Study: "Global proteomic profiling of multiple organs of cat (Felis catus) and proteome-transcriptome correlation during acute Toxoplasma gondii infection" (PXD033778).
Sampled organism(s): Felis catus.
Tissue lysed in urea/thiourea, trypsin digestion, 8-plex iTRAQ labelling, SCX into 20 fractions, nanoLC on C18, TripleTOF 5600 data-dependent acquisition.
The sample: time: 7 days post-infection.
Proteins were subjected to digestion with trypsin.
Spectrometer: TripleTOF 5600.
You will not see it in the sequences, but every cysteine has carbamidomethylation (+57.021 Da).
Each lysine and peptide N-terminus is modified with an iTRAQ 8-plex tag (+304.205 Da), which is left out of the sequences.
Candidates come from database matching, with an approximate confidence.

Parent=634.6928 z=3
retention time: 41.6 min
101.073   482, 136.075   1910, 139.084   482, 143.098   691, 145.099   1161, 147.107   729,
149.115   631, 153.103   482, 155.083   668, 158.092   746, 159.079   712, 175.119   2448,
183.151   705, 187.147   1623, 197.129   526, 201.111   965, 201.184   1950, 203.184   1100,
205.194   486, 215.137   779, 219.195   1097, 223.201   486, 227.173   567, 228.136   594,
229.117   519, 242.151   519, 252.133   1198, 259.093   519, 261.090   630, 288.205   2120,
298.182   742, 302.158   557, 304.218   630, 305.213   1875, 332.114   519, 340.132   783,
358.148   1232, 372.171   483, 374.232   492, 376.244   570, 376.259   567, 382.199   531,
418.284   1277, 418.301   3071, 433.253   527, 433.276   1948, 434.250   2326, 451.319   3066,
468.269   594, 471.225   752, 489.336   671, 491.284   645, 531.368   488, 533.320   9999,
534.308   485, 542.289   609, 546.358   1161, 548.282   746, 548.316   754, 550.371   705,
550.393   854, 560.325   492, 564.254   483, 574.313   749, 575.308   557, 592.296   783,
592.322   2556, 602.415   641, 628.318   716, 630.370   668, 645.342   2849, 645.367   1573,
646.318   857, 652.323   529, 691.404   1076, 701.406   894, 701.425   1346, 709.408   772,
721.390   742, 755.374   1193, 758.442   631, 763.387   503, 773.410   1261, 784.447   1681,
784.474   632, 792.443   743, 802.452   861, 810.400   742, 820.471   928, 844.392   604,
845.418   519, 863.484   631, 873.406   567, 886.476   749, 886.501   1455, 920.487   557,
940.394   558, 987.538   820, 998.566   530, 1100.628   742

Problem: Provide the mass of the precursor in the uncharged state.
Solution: 1901.057 Da, from (m/z − 1.00728) × 3.

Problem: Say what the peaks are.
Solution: 175.12 -> y1, 288.21 -> y2, 548.28 -> y4, 645.34 -> y5, 773.41 -> y6, 886.48 -> y7, 987.54 -> y8, 1100.63 -> y9, 418.30 -> b1, 533.32 -> b2, 630.37 -> b3, 701.41 -> b4, 802.45 -> b5, 158.09 -> y1-NH3, 628.32 -> y5-NH3, 755.37 -> y6-H2O, 542.29 -> y9-NH3++, 592.32 -> y10-H2O++, 784.45 -> b5-H2O, 998.57 -> b7-H2O, 471.23 -> int. PMEI, 305.21 -> tag ion

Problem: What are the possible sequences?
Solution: LDPATITLQPMEIR
Posterior probability: 99%

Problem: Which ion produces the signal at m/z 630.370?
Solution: m/z 630.370 represents b3, namely the first 3 residues (LDP), charge 1+.

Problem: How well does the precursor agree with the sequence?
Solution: m/z calculated: 634.6939. Resulting error: -1.7 ppm.

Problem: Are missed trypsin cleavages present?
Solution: No missed sites.